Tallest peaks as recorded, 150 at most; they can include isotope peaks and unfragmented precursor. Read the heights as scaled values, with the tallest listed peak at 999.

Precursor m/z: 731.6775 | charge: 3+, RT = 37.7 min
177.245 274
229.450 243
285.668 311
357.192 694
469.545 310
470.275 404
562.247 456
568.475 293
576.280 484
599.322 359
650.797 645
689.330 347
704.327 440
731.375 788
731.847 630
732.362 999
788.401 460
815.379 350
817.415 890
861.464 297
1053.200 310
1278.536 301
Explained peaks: 817.42 -> y8, 576.28 -> y6, 788.40 -> b7, 704.33 -> y7, 689.33 -> b6
Peptide: M(ox)GEIELVVDC(cam)DVIQADGGTR
How sure: 0.90
Calculated monoisotopic mass: 2192.0089 Da | Precursor error: +0.8 ppm | Explained intensity: 25% | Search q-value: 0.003 | Precursor neutral mass: 2192.011 Da

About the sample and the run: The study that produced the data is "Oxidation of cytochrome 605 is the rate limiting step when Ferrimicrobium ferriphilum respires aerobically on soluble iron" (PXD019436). The sample analysed here came from Ferrimicrobium acidiphilum DSM 19497. Sample details: strain: DSM 19497; material: cells. enzyme=trypsin. The mass spectrometer used was Orbitrap Fusion, with HCD as the fragmentation method.